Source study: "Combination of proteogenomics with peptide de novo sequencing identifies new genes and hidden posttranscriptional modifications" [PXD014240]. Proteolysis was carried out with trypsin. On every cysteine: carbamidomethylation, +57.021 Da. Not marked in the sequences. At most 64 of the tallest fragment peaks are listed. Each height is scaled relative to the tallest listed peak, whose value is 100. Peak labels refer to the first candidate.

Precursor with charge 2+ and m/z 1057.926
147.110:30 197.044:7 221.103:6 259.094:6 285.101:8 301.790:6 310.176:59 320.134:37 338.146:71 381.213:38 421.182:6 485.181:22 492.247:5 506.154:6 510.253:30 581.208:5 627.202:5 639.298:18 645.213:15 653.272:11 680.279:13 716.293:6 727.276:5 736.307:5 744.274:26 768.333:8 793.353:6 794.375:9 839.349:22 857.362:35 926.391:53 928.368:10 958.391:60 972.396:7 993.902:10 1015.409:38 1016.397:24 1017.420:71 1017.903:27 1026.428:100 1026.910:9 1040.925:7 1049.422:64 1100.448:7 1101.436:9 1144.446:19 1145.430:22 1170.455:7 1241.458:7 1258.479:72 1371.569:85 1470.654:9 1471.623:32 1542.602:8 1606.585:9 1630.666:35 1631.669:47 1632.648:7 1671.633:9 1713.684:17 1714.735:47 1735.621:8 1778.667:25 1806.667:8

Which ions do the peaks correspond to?
310.176 [y(2)], 381.213 [y(3)], 510.253 [y(4)], 639.298 [y(5)], 768.333 [y(6)], 928.368 [y(7)], 1015.409 [y(8)], 1144.446 [y(9)], 1258.479 [y(10)], 1371.569 [y(11)], 1470.654 [y(12)], 1630.666 [y(13)], 338.146 [b(3)], 485.181 [b(4)], 645.213 [b(5)], 744.274 [b(6)], 857.362 [b(7)], 1100.448 [b(9)], 492.247 [y(4)-H2O], 1241.458 [y(10)-NH3], 320.134 [b(3)-H2O], 421.182 [b(4)-CH4SO], 581.208 [b(5)-CH4SO], 627.202 [b(5)-H2O], 680.279 [b(6)-CH4SO], 839.349 [b(7)-H2O], 1170.455 [b(10)-NH3], 1049.422 [parent-NH3++], 259.094 [int(EE)], 285.101 [int(HM(ox))], 506.154 [int(ESCE)], 1631.669 [y(13) isotope]

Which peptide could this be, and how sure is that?
EAHM(ox)CVLNESCEEEAYK [0.99]

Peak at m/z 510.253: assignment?
What appears at m/z 510.253 is y(4), namely the last 4 residues (EAYK), charge 1+.

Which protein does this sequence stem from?
40S ribosomal protein S12 (SMACR_02194, A0A8S8ZUY9), residues 62 to 78.

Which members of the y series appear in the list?
y2, y3, y4, y5, y6, y7, y8, y9, y10, y11, y12 and y13.

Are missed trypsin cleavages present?
Missed cleavages: none.